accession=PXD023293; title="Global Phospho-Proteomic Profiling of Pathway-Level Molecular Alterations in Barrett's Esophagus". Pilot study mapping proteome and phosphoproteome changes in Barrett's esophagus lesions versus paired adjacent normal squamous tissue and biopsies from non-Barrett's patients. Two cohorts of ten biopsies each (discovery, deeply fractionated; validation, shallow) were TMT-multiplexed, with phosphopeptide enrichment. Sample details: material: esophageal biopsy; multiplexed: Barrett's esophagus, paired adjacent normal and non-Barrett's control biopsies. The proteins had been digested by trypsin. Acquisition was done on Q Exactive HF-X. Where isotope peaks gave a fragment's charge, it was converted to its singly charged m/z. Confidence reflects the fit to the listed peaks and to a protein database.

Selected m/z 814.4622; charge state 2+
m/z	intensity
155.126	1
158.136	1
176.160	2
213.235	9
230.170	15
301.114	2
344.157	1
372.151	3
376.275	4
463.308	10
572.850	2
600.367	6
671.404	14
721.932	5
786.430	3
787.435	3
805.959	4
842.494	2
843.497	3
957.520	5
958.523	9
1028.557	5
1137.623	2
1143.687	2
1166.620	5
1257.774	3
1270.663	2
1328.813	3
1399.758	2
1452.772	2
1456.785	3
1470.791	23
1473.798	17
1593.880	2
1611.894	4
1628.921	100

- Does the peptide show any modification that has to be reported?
  Yes, namely a TMT 6/10/11-plex tag on K6 and a TMT 6/10/11-plex tag on K11.

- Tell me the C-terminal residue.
  It is lysine (K).

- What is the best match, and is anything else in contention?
  GENALK[TMT6plex]DAHSK[TMT6plex]
Match probability: 99%

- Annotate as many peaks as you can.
  230.170 is whole tag | 671.404 is y4+ | 463.308 is y2+ | 600.367 is y3+ | 957.520 is b7+ | 1028.557 is b8+ | 376.275 is y1+ | 372.151 is b4+ | 786.430 is y5+ | 1143.687 is y6+ | 301.114 is b3+ | 842.494 is b6+ | 344.157 is a4+

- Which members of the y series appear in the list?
  y1, y2, y3, y4, y5 and y6.

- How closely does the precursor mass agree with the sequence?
  With a calculated m/z of 814.4620, the error comes to +0.2 ppm.

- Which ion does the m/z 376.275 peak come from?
  Peak m/z 376.275 -> y1+: the last residue (K), charge 1+.

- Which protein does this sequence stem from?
  Keratin, type II cytoskeletal 4 (KRT4, P19013), residues 390 to 400.